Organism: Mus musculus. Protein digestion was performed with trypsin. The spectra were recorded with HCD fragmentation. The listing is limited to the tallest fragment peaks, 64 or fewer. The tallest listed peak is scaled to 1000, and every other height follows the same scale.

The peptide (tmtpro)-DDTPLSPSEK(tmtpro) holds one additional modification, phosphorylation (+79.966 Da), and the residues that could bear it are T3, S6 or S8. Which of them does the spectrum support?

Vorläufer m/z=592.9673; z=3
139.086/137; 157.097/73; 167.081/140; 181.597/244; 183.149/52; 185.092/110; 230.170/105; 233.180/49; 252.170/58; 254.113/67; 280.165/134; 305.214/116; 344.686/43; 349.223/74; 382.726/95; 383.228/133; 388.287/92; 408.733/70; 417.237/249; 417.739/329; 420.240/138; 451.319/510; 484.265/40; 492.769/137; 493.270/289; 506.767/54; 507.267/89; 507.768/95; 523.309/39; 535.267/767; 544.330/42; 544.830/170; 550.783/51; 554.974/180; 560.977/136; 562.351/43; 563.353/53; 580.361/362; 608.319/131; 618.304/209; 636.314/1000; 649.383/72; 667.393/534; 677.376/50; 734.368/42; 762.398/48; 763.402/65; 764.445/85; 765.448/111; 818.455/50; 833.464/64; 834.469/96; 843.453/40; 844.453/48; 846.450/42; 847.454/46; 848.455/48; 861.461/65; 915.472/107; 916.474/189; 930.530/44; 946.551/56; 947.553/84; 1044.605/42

Checked against y(4) 2+ at 382.726, y(3) at 667.393 and y(4) at 764.445: S6 fits, no fit for S8. With the modification on S6 there is a fit to b(3) at 636.314 and b(5) at 846.450; with it on T3 there is not. Site = S6; peptide = (tmtpro)-DDTPLS(ph)PSEK(tmtpro).

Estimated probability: 99%
What each peak is: {"451.319": "y(1)", "580.361": "y(2)", "667.393": "y(3)", "764.445": "y(4)", "382.726": "y(4) 2+", "420.240": "b(1)", "535.267": "b(2)", "636.314": "b(3)", "846.450": "b(5)", "562.351": "y(2)-H2O", "649.383": "y(3)-H2O", "833.464": "y(5)-H3PO4", "417.237": "y(5)-H3PO4 2+", "946.551": "y(6)-H3PO4", "618.304": "b(3)-H2O", "915.472": "b(6)-H3PO4", "507.267": "a(2)", "608.319": "a(3)", "818.455": "a(5)", "157.097": "int PS-CO", "167.081": "int PS-H2O", "185.092": "int PS", "305.214": "cleaved tag", "847.454": "b(5) M+1", "848.455": "b(5) M+2"}